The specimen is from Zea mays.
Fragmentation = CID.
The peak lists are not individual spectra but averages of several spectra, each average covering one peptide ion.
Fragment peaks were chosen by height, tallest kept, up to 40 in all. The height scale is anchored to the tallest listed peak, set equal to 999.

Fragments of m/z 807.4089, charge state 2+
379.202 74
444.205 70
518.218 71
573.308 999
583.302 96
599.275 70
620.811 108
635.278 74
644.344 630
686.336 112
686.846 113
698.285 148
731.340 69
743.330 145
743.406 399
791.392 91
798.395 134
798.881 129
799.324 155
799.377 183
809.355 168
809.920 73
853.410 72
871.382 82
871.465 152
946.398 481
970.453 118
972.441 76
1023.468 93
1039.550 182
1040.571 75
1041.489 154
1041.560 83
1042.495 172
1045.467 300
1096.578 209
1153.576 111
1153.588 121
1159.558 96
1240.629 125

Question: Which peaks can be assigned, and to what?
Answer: 379.202 y3; 573.308 y5; 644.344 y6; 743.406 y7; 871.465 y8; 1039.550 y10; 1096.578 y11; 1153.588 y12; 1240.629 y13; 620.811 y13++; 686.336 y14++; 518.218 b5; 743.330 b8; 871.382 b9; 970.453 b10; 1041.489 b11; 1023.468 b11-H2O; 798.395 precursor-H2O++; 798.881 precursor-NH3++; 686.846 y14++ isotope; 799.377 precursor-NH3++ isotope; 1042.495 b11 isotope

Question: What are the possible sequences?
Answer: ELMSGGPAQVAPPGFR (near certain)

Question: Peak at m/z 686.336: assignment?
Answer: The m/z 686.336 peak is y14++, meaning the last 14 residues (MSGGPAQVAPPGFR), charge 2+.